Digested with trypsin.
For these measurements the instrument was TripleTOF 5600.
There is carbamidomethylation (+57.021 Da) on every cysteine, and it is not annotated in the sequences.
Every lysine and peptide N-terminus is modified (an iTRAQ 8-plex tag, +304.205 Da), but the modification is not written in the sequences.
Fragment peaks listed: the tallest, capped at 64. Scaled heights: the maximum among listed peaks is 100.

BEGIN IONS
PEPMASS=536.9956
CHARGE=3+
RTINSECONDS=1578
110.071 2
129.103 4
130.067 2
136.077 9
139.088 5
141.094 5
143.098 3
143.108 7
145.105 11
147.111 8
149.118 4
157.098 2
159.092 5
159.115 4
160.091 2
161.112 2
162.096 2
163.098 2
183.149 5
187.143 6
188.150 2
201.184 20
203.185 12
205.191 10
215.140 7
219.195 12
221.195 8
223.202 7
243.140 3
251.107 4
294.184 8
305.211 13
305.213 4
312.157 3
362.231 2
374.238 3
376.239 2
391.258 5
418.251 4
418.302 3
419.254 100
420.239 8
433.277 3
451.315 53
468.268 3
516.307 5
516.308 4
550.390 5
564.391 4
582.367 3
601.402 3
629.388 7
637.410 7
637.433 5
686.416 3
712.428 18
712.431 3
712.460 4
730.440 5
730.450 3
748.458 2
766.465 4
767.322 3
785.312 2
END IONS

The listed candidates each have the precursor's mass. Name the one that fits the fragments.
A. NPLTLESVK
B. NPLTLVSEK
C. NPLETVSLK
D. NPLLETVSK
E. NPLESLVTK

Candidate A: NPLTLESVK. The b and y ion matches total 8 for A, 6 for B, 5 for C, 5 for D and 4 for E.

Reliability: confident, 99%
Peak identities:
- internal LT-CO, 187.143
- internal LT, 215.140
- cleaved tag, 305.213
- a1, 391.258
- b1, 419.254
- y1, 451.315
- b2, 516.308
- y2, 550.390
- a3, 601.402
- b3, 629.388
- y3, 637.410
- b4-H2O, 712.431
- b4, 730.440
- y4-H2O, 748.458
- y4, 766.465